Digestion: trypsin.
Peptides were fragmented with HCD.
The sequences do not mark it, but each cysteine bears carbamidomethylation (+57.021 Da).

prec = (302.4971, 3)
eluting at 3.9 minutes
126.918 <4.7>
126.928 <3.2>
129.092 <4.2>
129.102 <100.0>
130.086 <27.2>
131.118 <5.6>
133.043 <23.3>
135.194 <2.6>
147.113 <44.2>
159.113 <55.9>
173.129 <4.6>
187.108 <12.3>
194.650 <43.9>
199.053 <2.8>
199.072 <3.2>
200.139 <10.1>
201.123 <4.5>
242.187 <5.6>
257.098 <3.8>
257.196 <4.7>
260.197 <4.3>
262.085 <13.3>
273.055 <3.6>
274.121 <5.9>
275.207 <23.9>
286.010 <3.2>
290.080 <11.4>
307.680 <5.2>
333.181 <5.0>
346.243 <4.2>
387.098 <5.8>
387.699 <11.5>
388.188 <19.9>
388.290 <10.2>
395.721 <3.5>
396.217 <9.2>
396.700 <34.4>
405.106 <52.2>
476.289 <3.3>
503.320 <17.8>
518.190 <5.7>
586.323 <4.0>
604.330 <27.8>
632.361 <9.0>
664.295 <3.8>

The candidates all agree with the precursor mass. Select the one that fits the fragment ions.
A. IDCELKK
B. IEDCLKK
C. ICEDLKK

Result: C, ICEDLKK. b and y ion matches: 6 for A, 6 for B and 9 for C.

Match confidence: very strong
Assignments: 147.113 [y1], 275.207 [y2], 388.290 [y3], 194.650 [y3^2+], 503.320 [y4], 632.361 [y5], 396.700 [y6^2+], 274.121 [b2], 518.190 [b4], 129.102 [y1-H2O], 130.086 [y1-NH3], 257.196 [y2-H2O], 307.680 [y5-H2O^2+], 387.699 [y6-H2O^2+], 388.188 [y6-NH3^2+], 387.098 [internal-CED-H2O], 405.106 [internal-CED], 133.043 [immonium C(cam)]